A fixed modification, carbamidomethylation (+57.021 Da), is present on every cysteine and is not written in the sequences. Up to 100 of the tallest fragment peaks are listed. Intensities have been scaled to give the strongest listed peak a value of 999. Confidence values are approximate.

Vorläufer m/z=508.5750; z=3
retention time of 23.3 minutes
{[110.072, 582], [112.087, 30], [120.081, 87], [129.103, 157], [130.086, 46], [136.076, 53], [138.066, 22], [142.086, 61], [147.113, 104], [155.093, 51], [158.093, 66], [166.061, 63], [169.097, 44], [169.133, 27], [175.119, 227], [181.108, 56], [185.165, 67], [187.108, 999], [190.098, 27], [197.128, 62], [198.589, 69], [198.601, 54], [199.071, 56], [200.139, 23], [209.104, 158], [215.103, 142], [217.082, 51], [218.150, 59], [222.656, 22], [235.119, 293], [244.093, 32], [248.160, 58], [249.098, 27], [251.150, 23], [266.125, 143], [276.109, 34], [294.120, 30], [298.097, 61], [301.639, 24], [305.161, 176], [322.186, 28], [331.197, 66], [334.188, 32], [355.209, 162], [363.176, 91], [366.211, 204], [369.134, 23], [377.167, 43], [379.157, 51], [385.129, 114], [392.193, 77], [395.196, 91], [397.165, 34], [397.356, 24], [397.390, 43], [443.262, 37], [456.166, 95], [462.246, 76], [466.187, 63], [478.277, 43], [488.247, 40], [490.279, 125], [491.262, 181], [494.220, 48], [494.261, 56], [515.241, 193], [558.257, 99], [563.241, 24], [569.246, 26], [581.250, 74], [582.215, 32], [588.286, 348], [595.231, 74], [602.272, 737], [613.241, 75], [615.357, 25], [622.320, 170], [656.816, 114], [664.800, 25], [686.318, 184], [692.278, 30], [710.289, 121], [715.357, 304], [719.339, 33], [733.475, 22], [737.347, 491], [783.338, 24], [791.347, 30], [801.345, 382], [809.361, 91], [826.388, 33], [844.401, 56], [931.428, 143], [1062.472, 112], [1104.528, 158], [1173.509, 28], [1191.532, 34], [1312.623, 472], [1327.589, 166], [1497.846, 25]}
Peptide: VPHQMSELSCHAK (very high)
Modified residues: only the fixed ones
Chemical formula: C63H102N20O20S2
Calculated mass: 1522.7021 Da
Mass error: +0.7 ppm
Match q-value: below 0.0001
Order not shown by the fragments: V1-P2
Marked peaks: y5 at 602.272, H immonium at 110.072, y6 at 715.357, y4 at 515.241, y11 at 1327.589, y3 at 355.209, y1-18 at 129.103, y8 at 931.428, internal-PHQMSE at 710.289, internal-SCH at 385.129, y9 at 1062.472, y1 at 147.113, internal-SCHA at 456.166, b7 at 809.361, internal-PHQ at 363.176, b4 at 462.246, internal-PHQMS at 581.250, b2 at 197.128, y2 at 218.150, y7 at 844.401, internal-PHQM at 494.220, y1-17 at 130.086, internal-HQM at 397.165, y7-18 at 826.388, b3 at 334.188, b7-18 at 791.347, y10-17 at 1173.509, a2 at 169.133, y5^2 at 301.639, internal-CHA at 369.134, y2-18 at 200.139

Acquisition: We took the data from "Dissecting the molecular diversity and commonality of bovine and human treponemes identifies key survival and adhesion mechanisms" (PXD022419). Recorded for this sample: organism: Treponema phagedenis; material: cell pellet. The proteins had been digested by trypsin. Tandem mass spectra were obtained on Q Exactive.